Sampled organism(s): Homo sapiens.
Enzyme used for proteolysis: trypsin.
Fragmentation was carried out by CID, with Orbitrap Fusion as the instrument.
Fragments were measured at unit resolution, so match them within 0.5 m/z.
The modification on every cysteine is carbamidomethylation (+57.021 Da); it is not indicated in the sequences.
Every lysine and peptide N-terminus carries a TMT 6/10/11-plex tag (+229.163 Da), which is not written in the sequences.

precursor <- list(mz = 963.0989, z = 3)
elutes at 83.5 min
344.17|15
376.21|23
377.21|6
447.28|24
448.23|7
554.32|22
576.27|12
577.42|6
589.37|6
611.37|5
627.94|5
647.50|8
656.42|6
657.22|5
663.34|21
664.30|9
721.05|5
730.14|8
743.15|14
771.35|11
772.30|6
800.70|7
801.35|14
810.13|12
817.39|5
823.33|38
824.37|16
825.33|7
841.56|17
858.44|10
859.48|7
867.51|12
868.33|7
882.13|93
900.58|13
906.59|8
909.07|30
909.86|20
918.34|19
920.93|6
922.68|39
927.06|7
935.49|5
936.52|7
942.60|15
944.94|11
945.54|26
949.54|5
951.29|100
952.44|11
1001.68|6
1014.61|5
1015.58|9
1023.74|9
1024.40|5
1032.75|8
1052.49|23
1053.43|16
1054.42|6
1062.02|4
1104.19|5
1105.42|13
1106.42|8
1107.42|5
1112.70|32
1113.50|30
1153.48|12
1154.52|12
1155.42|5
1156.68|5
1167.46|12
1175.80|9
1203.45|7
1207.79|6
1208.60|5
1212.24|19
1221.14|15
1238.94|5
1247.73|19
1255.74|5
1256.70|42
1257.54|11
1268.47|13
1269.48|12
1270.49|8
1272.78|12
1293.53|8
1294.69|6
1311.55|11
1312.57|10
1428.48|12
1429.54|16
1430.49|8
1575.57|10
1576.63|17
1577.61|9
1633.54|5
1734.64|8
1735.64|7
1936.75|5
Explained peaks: 376.21 (y1+ +K), 447.28 (y2+ +A), 576.27 (y3+ +E), 663.34 (y4+ +S), 823.33 (y5+ +C), 952.44 (y6+ +Q(+0.98)), 1053.43 (y7+ +T), 1154.52 (y8+ +T), 730.14 (y11++ +FGT), 810.13 (y12++ +C), 1015.58 (y15++ +SCY), 1167.46 (y18++ +GCS), 1272.78 (y20++ +PL), 344.17 (b1+ +N), 554.32 (b3+ +PL), 611.37 (b4+ +G), 771.35 (b5+ +C), 858.44 (b6+ +S), 945.54 (b7+ +S), 1105.42 (b8+ +C), 1268.47 (b9+ +Y), 1428.48 (b10+ +C), 1575.57 (b11+ +F), 867.51 (b13++ +GT), 918.34 (b14++ +T), 1112.70 (b17++ +TQ(+0.98)C), 1156.68 (b18++ +S), 1221.14 (b19++ +E), 1256.70 (b20++ +A), 935.49 (y6-NH3+), 801.35 (y12-H2O++), 909.07 (b14-H2O++), 377.21 (y1+ isotope), 448.23 (y2+ isotope), 664.30 (y4+ isotope), 772.30 (b5+ isotope), 824.37 (y5+ isotope), 859.48 (b6+ isotope), 1054.42 (y7+ isotope), 1106.42 (b8+ isotope), 1155.42 (y8+ isotope), 1269.48 (b9+ isotope)
Hits:
* NPLGCSSCYCFGTTTQ(+0.98)CSEAK (confidence 0.40)
* another sequence or form (confidence 0.60)